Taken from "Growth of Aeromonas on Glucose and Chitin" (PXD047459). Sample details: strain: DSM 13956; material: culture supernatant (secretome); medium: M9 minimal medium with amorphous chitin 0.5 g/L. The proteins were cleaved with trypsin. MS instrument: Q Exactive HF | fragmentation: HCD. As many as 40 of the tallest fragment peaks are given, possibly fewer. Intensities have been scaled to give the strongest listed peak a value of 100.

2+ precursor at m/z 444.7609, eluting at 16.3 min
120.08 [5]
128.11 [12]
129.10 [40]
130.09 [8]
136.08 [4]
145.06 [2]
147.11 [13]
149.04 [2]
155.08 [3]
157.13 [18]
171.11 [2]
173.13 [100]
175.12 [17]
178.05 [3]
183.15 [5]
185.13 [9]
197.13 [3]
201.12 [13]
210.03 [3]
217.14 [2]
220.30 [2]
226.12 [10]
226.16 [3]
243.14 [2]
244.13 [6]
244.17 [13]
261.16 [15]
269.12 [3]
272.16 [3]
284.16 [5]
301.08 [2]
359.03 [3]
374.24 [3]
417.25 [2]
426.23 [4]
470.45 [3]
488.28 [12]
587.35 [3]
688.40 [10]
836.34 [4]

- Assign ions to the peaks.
  - y1 +R, 175.12
- y3 +IE, 417.25
- y4 +A, 488.28
- y5 +V, 587.35
- y6 +T, 688.40
- b2 +SI, 201.12
- b3-18, 284.16
- a2, 173.13
- internal AI-28, 157.13
- internal VA, 171.11
- internal AI, 185.13
- internal TVA, 272.16

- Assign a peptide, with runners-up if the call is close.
  SITVAIER (firm, 98%)